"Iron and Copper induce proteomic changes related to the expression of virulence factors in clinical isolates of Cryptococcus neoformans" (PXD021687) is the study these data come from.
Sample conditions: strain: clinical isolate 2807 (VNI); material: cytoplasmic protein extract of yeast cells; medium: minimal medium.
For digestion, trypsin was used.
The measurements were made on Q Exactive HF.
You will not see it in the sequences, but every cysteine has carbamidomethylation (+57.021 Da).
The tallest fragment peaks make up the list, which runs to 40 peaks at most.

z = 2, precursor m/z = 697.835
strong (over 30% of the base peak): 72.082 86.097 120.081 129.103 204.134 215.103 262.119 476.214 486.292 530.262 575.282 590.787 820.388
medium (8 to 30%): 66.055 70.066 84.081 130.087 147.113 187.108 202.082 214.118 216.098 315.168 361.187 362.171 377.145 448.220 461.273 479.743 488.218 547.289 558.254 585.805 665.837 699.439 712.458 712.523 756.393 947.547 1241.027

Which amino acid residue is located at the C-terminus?
The residue is lysine (K).

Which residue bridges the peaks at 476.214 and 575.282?
Delta = 99.068; match: valine (V) (residue mass 99.068).

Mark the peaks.
70.066 [Imm-P], 72.082 [Imm-V], 84.081 [Imm-K-17], 120.081 [Imm-F], 129.103 [y(1)-18], 130.087 [y(1)-17], 147.113 [y(1)], 187.108 [a(2)], 204.134 [y(2)], 214.118 [internal NV], 215.103 [b(2)], 262.119 [internal FN], 315.168 [y(3)-18], 361.187 [internal FNV], 362.171 [b(3)], 377.145 [internal DFN], 448.220 [a(4)], 461.273 [y(4)], 476.214 [b(4)], 488.218 [internal PM(+15.99)DK], 547.289 [a(5)], 558.254 [b(5)-17], 575.282 [b(5)], 590.787 [y(10)^2], 665.837 [p-64^2], 756.393 [y(7)-64], 820.388 [y(7)]

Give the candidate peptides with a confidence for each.
VDFNVPM(+15.99)DKEGK
Reliability: confident

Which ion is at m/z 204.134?
m/z 204.134 corresponds to y(2), i.e. the last 2 residues (GK), charge 1+.

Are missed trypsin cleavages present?
Total missed: 1 (after K9).

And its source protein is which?
Phosphoglycerate kinase (CNAG_03358, J9VQN8), residues 23 to 34.